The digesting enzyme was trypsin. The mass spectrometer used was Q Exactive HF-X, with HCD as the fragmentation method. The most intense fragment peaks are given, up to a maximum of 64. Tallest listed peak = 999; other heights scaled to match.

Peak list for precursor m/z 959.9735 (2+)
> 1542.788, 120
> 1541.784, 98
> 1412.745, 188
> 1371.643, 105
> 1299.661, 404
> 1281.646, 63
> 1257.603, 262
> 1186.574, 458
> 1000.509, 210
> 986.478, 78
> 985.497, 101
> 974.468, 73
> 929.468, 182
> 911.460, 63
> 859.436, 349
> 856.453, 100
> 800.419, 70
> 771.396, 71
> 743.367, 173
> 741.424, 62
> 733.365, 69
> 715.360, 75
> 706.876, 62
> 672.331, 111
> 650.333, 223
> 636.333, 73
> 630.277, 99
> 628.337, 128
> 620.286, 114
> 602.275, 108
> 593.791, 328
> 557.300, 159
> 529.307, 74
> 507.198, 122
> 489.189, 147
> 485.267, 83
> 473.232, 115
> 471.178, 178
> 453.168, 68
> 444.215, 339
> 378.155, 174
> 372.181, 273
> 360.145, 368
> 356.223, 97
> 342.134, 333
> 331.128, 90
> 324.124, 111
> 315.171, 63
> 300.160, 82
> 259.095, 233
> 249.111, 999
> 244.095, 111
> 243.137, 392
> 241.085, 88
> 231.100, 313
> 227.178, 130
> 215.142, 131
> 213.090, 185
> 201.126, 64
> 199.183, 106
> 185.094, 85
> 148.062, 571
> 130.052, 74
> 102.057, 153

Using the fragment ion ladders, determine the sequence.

A precursor at m/z 959.9735 with charge 2+ means a neutral mass of 1917.932 Da.

y ladder from the C-terminus, baseline water + proton = 19.018:
y1 148.062: +129.044 = E
y2 249.111: +101.049 = T
y3 378.155: +129.044 = E
y4 507.198: +129.043 = E
y5 620.286: +113.088 = L/I
y6 733.365: +113.079 = L/I
From the last y ion up to MH+: 1185.57 = residues not identified by this step

b series, read from the N-terminus, beginning at a proton (1.007):
b2 201.126: +200.119 = a mass that would fit L/I + S, or T + V
b3 315.171: +114.045 = N
b4 444.215: +129.044 = E
b5 557.300: +113.085 = L/I
b6 672.331: +115.031 = D
b7 800.419: +128.088 = K
b8 929.468: +129.049 = E
b9 1000.509: +71.041 = A
b? 1186.574: +186.065 = a mass that would fit W, or A + D, or E + G
b? 1299.661: +113.087 = L/I
b? 1412.745: +113.084 = L/I
b? 1541.784: +129.039 = E
Gap between the last b ion and the whole peptide (MH+, less water): 359.15 = residues not identified by this step

Result: [gap 200.119]NELDKEA[gap 186.065]LLEETE, incomplete where a mass is shown. L = Leu or Ile.

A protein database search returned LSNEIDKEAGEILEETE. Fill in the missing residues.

- LS: calculated 200.116, observed 200.119
- GE: calculated 186.064, observed 186.065
The peptide's calculated mass is 1917.905 Da.

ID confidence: almost certain
Assignments: 102.06 (immonium E), 130.05 (y(1)-H2O), 148.06 (y(1)), 199.18 (internal-IL-CO), 201.13 (b(2)), 227.18 (internal-IL), 231.10 (y(2)-H2O), 241.09 (internal-EE-H2O), 243.14 (internal-EI), 244.10 (internal-NE), 249.11 (y(2)), 259.10 (internal-EE), 300.16 (internal-GEI), 315.17 (b(3)), 331.13 (internal-SNE), 356.22 (internal-EIL), 360.15 (y(3)-H2O), 372.18 (internal-LEE), 378.16 (y(3)), 444.22 (b(4)), 473.23 (internal-LEET), 485.27 (internal-EILE), 489.19 (y(4)-H2O), 507.20 (y(4)), 529.31 (a(5)), 557.30 (b(5)), 593.79 (b(11)++), 602.28 (y(5)-H2O), 620.29 (y(5)), 650.33 (b(12)++), 672.33 (b(6)), 706.88 (b(13)++), 715.36 (y(6)-H2O), 733.37 (y(6)), 771.40 (b(14)++), 800.42 (b(7)), 911.46 (b(8)-H2O), 929.47 (b(8)), 1000.51 (b(9)), 1186.57 (b(11)), 1281.65 (b(12)-H2O), 1299.66 (b(12)), 1412.75 (b(13)), 1541.78 (b(14)), 1542.79 (b(14) 13C)
Probable second peptide in the scan: LTSFVNPWDPNAVDTSR (2+, m/z 959.98): 215.14 (b(2)), 859.44 (y(8)), 974.47 (y(9)), 1257.60 (y(11)), 1371.64 (y(12))